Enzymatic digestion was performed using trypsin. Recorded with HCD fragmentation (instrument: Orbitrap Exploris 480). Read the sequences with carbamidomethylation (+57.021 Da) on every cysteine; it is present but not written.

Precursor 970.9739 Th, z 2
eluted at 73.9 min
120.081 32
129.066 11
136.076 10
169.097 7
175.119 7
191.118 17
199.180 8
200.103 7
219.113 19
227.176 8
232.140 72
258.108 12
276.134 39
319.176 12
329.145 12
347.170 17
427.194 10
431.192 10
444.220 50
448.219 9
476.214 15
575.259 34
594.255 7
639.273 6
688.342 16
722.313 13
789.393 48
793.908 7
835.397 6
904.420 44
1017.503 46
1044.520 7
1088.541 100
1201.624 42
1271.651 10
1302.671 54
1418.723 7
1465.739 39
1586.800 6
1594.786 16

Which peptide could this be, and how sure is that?
#1 FAGAEYTIALDTIMPDGR [99%]

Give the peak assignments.
120.081 F immonium; 129.066 internal AG; 136.076 Y immonium; 175.119 y1; 191.118 a2; 200.103 internal AGA; 219.113 b2; 232.140 y2; 258.108 internal GAE; 276.134 b3; 319.176 a4; 329.145 internal AGAE; 347.170 b4; 427.194 y4-NH3; 444.220 y4; 448.219 a5; 476.214 b5; 575.259 y5; 639.273 b6; 688.342 y6; 722.313 b7-H2O; 789.393 y7; 835.397 b8-H2O; 904.420 y8; 1017.503 y9; 1088.541 y10; 1201.624 y11; 1302.671 y12; 1465.739 y13; 1594.786 b15
Likely also present: LLEPAFGGINLEDIESPK [z=2] - 227.176 b2; 1044.520 y9; 1271.651 y12; 1418.723 y13; 1586.800 y15